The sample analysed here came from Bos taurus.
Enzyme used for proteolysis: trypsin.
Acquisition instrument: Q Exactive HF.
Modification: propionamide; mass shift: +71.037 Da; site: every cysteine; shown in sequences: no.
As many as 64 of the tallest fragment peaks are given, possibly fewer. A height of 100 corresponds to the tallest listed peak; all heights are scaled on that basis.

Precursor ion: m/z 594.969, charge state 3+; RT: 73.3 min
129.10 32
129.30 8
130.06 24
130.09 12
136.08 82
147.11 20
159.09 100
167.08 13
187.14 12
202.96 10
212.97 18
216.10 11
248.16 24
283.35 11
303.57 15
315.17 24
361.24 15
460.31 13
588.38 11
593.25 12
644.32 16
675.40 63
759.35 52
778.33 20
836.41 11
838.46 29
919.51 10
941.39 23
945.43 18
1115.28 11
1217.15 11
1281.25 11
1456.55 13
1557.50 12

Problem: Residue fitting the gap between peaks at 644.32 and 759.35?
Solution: Gap: 115.03 | Match: aspartate (D) | Residue mass: 115.03

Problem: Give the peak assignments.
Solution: y1-H2O 129.10; y1-NH3 130.09; immonium Y 136.08; y1 147.11; immonium W 159.09; int. SQ 216.10; y2 248.16; int. SQV 315.17; y3 361.24; y4 460.31; y5 588.38; b6 644.32; y6 675.40; b7 759.35; y7 838.46; b8 945.43

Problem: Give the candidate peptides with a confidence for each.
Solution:
#1 KEDSLADWYSQVITK (very strong)

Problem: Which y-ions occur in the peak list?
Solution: y1, y2, y3, y4, y5, y6 and y7.